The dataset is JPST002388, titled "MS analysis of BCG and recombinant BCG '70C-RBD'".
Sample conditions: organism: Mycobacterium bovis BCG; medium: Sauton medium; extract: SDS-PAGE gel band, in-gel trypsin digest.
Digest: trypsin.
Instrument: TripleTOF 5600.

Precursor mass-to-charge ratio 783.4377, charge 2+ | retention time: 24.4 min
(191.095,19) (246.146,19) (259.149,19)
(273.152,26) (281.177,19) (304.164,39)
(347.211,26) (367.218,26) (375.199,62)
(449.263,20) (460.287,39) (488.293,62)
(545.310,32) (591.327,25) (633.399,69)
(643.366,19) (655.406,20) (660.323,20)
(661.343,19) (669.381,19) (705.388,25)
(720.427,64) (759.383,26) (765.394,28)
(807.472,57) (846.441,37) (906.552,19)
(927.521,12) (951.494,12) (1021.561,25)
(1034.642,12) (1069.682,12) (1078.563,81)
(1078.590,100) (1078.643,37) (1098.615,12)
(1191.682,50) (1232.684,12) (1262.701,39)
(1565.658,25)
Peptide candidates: {"GVFALGDVSSPYLLK": "90%"}
Modifications: none
Elemental formula: C74H116N16O21
Precursor error: +6.9 ppm
Share of listed intensity explained: 55%
Bonds covered: 9 of 14
Neutral mass: 1564.861 Da
Annotation:
(191.095,19)(unknown) (246.146,19)(unknown) (259.149,19)(unknown)
(273.152,26)(unknown) (281.177,19)(unknown) (304.164,39)(b3)
(347.211,26)(a4) (367.218,26)(unknown) (375.199,62)(b4)
(449.263,20)(unknown) (460.287,39)(unknown) (488.293,62)(b5)
(545.310,32)(b6) (591.327,25)(unknown) (633.399,69)(y5)
(643.366,19)(unknown) (655.406,20)(unknown) (660.323,20)(b7)
(661.343,19)(unknown) (669.381,19)(unknown) (705.388,25)(y13++)
(720.427,64)(y6) (759.383,26)(unknown) (765.394,28)(unknown)
(807.472,57)(y7) (846.441,37)(b9) (906.552,19)(unknown)
(927.521,12)(unknown) (951.494,12)(unknown) (1021.561,25)(y9)
(1034.642,12)(unknown) (1069.682,12)(unknown) (1078.563,81)(unknown)
(1078.590,100)(y10) (1078.643,37)(unknown) (1098.615,12)(unknown)
(1191.682,50)(y11) (1232.684,12)(unknown) (1262.701,39)(y12)
(1565.658,25)(unknown)